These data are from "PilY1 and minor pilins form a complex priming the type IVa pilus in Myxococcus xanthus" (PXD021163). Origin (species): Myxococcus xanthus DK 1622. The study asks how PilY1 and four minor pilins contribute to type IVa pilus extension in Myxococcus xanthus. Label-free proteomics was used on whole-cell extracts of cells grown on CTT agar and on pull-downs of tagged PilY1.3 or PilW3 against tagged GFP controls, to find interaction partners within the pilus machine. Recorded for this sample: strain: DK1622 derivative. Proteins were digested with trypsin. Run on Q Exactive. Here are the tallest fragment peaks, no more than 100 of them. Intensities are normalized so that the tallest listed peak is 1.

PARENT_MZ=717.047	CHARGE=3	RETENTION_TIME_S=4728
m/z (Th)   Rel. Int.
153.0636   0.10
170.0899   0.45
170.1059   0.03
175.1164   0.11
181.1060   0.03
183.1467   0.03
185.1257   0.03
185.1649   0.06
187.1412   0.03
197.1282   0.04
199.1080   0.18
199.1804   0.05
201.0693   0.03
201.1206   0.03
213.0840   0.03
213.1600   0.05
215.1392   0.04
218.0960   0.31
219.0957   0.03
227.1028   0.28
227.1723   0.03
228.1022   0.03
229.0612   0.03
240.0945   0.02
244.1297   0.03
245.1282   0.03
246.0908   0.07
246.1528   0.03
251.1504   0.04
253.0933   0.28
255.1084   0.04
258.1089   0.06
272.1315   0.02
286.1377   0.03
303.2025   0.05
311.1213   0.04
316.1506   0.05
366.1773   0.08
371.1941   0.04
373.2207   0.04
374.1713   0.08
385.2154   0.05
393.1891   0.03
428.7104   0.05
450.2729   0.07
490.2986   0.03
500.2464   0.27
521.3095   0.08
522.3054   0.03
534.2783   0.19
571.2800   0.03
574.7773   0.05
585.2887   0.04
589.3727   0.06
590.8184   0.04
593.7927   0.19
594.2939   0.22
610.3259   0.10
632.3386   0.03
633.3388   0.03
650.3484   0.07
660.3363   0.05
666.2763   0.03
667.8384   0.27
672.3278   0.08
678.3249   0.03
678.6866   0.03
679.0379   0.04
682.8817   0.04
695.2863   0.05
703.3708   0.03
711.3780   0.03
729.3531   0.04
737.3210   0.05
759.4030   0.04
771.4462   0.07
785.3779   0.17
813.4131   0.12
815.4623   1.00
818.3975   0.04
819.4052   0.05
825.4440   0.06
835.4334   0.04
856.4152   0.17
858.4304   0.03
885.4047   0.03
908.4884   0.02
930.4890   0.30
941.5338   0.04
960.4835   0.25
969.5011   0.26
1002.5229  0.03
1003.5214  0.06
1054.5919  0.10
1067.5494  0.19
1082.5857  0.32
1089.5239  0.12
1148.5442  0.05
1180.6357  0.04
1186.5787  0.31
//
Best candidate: DRLN(+0.98)AVDALLHDPEVTTLR [confident]
PTMs: deamidation on N4
Elemental formula: C92H153N27O32
Calculated mass: 2148.1175 Da
Intensity explained: 53%
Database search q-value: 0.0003
Protein's organism: Myxococcus xanthus
Measured neutral mass: 2148.119 Da
Fragment annotation:
ion	m/z
y7	815.4623
b10	1082.5857
y8	930.4890
internal HD	253.0933
internal PE	227.1028
b4	500.2464
b12++	667.8384
b9	969.5011
y9	1067.5494
y9++	534.2783
internal PE-CO	199.1080
b7	785.3779
b8	856.4152
y1	175.1164
b11++	610.3259
a10	1054.5919
internal LHD	366.1773
y5	589.3727
y15++	825.4440
b3	385.2154
b8++	428.7104
y10	1180.6357
internal LH	251.1504
b2-NH3	255.1084
y10++	590.8184
y12++	682.8817
internal TL	215.1392
internal TL-H2O	197.1282
y4	490.2986
precursor-NH3+++	711.3780
internal N(+0.98)AV	286.1377
b7++	393.1891
b5	571.2800
b2	272.1315